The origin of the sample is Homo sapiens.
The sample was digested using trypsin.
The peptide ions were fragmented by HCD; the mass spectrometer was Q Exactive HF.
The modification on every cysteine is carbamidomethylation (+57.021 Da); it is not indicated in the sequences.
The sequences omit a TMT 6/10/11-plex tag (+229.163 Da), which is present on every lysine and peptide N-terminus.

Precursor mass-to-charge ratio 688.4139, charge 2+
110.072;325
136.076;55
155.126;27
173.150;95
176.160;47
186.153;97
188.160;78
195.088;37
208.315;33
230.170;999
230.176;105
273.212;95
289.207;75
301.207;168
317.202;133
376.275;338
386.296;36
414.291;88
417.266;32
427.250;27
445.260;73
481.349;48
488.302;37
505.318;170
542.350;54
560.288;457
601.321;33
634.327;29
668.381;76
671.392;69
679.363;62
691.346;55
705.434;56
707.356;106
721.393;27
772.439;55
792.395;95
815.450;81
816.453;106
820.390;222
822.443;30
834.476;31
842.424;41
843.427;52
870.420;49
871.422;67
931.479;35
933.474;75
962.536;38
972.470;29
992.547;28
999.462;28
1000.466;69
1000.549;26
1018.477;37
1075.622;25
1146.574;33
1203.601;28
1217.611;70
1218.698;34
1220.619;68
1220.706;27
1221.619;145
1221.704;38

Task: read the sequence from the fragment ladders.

The precursor is at m/z 688.4139, its charge is 2+, and its neutral mass is 1374.813 Da.

y ions in order from the C-terminus, measured from water plus a proton (19.018):
y1 376.275: +357.257 = K(+229.16)
y2 505.318: +129.043 = E
y4 705.434: +200.116 = a gap, perhaps L/I + S, or T + V
y5 834.476: +129.042 = E
y6 962.536: +128.060 = Q
y7 1075.622: +113.086 = L/I
Intact peptide (MH+) less the final y ion: 300.20 = A with the terminal +229.16

b-ion series, N-terminus onward, starting at 1.007 (a proton):
b1 301.207: +300.200 = A with the terminal +229.16
b2 414.291: +113.084 = L/I
b3 542.350: +128.059 = Q
b4 671.392: +129.042 = E
b5 772.439: +101.047 = T
b7 1000.549: +228.110 = a gap, perhaps D + L/I, or E + V, or M + P
Remaining mass between the last b ion and MH+ - H2O: 357.26 = K(+229.16)

Given the precursor mass, the b ion at 772.439 and the y ion at 505.318 break bonds that are 99.07 apart: V

The match is the peptide AIQETVEK. Its calculated mass is 1374.812 Da. Caveat: nothing in these steps tells L from I.

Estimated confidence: 99%
Fragment annotation: intact tag = 230.170, a1 = 273.212, b1 = 301.207, y1 = 376.275, a2 = 386.296, b2 = 414.291, y2 = 505.318, b3 = 542.350, b4 = 671.392, y4 = 705.434, b5 = 772.439, y5 = 834.476, y6 = 962.536, b7 = 1000.549, y7 = 1075.622
Probably mixed in: SQDFYEK, charge 2, m/z 687.87; its peaks: b2 = 445.260, b3 = 560.288, y3 = 668.381, b4 = 707.356, y4 = 815.450, b5 = 870.420, b6 = 999.462